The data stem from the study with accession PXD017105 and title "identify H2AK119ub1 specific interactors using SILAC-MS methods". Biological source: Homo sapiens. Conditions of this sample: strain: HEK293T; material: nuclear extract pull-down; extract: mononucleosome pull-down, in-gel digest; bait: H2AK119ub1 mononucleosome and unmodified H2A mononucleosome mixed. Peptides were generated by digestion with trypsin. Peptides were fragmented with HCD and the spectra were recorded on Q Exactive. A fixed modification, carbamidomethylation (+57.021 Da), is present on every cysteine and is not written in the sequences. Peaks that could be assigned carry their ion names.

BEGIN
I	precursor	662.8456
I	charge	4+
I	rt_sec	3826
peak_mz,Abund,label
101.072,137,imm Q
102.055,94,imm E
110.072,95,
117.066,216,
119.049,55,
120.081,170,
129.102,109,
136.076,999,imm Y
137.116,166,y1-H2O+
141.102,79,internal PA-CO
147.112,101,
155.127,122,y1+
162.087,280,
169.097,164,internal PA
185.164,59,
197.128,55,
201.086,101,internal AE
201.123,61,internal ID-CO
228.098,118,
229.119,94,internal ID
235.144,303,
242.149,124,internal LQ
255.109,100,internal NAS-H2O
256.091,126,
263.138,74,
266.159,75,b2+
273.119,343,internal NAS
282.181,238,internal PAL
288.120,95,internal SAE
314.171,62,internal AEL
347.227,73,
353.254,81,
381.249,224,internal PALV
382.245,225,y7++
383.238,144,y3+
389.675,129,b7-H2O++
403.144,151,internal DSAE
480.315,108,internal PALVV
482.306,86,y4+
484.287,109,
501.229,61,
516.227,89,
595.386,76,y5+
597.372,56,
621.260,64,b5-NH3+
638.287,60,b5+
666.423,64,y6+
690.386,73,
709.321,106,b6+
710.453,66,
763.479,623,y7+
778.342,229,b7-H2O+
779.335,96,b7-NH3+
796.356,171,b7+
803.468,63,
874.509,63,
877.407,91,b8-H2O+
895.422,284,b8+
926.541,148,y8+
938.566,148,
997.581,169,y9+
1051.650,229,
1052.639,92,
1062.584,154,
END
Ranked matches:
1) K[Label:13C(6)15N(2)]EEENASVIDSAELQAYPALVVEK[Label:13C(6)15N(2)] 99%
Modified residues: a heavy SILAC label on K1 and a heavy SILAC label on K24; Molecular formula: C103[13C]12H186N24[15N]4O42; Error: -1.1 ppm; Cleavages seen: 13 of 23; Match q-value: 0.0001; Species: Homo sapiens; Measured neutral mass: 2647.353 Da; Stretches of unproven order: K1-E2, E3-N5, I9-Q15, V22-E23